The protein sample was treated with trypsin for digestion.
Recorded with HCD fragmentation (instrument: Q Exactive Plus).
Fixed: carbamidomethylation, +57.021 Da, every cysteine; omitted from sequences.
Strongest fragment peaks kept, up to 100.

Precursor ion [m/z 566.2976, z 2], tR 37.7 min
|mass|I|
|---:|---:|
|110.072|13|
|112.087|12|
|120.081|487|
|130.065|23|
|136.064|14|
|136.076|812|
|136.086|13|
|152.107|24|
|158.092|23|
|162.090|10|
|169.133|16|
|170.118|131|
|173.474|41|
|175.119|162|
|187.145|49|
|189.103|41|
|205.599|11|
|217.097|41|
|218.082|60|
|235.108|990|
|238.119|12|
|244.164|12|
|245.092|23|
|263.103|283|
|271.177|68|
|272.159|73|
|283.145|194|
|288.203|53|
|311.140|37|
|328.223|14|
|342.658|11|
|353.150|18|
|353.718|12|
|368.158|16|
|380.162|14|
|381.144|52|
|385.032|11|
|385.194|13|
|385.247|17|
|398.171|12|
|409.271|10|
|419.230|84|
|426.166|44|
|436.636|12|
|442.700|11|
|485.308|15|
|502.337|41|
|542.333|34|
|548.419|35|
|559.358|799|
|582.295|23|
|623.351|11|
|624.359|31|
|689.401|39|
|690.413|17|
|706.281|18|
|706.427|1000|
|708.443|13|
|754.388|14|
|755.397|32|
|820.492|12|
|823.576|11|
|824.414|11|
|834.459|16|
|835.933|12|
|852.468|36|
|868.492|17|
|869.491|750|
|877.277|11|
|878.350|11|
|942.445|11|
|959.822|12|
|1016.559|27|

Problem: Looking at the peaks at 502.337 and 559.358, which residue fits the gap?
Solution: Gap 57.021: glycine (G), residue mass 57.021.

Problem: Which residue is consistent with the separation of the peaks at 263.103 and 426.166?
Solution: Peak-to-peak difference 163.063; matches tyrosine (Y), residue mass 163.063.

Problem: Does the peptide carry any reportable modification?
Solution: Yes, namely hydroxyisobutyrylation on K6.

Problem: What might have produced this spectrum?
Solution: DFYFGK(hib)LR, high

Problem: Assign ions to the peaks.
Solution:
706.427	y5
235.108	a2
136.076	imm(Y)
559.358	y4
869.491	y6
120.081	imm(F)
263.103	b2
283.145	internal FY-CO
175.119	y1
419.230	internal FGK(hib)
272.159	internal GK(hib)
271.177	y2-NH3
288.203	y2
426.166	b3
502.337	y3
689.401	y5-NH3
311.140	internal FY
852.468	y6-NH3
542.333	y4-NH3
1016.559	y7
245.092	b2-H2O
582.295	internal YFGK(hib)
158.092	y1-NH3
385.247	internal GK(hib)L
485.308	y3-NH3
328.223	internal K(hib)L
112.087	imm(R-NH3)
353.718	y5(2+)
244.164	internal GK(hib)-CO
398.171	a3

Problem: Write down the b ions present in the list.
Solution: b2 and b3.

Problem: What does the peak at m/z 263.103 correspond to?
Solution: m/z 263.103 is due to b2, that is, the first 2 residues (DF), charge 1+.

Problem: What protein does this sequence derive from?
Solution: Microtubule-associated protein RP/EB family member 1 (Mapre1, Q61166), residues 215 to 222 (shared; other genes: 1).